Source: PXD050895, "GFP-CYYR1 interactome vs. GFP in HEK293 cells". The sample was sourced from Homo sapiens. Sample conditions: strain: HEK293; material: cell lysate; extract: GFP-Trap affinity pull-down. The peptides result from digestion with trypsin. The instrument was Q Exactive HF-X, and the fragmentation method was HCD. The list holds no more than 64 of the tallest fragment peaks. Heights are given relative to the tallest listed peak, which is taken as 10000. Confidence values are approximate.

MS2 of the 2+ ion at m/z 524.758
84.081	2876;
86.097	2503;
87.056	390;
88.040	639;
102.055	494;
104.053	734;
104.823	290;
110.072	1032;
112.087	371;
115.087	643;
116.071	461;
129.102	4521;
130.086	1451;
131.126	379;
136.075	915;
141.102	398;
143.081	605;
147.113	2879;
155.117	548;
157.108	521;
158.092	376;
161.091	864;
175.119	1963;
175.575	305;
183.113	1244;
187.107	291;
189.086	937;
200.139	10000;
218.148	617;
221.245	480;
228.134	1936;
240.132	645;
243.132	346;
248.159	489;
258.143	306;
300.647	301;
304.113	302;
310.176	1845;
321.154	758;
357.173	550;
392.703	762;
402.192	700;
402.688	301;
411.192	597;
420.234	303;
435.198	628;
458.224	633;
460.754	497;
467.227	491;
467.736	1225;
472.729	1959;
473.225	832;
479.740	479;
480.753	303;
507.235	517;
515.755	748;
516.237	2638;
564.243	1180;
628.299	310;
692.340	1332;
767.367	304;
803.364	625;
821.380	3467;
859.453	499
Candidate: NIEKECNAK
Confidence: confident
Molecular formula: C42H73N13O16S
Explained intensity: 62%
Bond coverage: 7 of 8
Source protein: Splicing factor 1 (SF1, Q15637)
Measured neutral mass: 1047.501 Da
Peak annotations:
84.081	2876 imm(K-NH3);
86.097	2503 imm(L/I);
87.056	390 a1;
88.040	639 ?;
102.055	494 imm(E);
104.053	734 ?;
104.823	290 ?;
110.072	1032 ?;
112.087	371 ?;
115.087	643 ?;
116.071	461 ?;
129.102	4521 y1-H2O;
130.086	1451 y1-NH3;
131.126	379 ?;
136.075	915 ?;
141.102	398 ?;
143.081	605 ?;
147.113	2879 y1;
155.117	548 ?;
157.108	521 ?;
158.092	376 ?;
161.091	864 ?;
175.119	1963 ?;
175.575	305 ?;
183.113	1244 ?;
187.107	291 ?;
189.086	937 ?;
200.139	10000 a2;
218.148	617 y2;
221.245	480 ?;
228.134	1936 b2;
240.132	645 int(EK-H2O);
243.132	346 int(IE);
248.159	489 ?;
258.143	306 int(EK);
300.647	301 ?;
304.113	302 ?;
310.176	1845 ?;
321.154	758 ?;
357.173	550 b3;
392.703	762 ?;
402.192	700 y7-H2O²⁺;
402.688	301 ?;
411.192	597 y7²⁺;
420.234	303 ?;
435.198	628 y4;
458.224	633 ?;
460.754	497 ?;
467.227	491 ?;
467.736	1225 y8²⁺;
472.729	1959 ?;
473.225	832 ?;
479.740	479 ?;
480.753	303 ?;
507.235	517 ?;
515.755	748 prec-H2O²⁺;
516.237	2638 prec-NH3²⁺;
564.243	1180 y5;
628.299	310 ?;
692.340	1332 y6;
767.367	304 ?;
803.364	625 y7-H2O;
821.380	3467 y7;
859.453	499 ?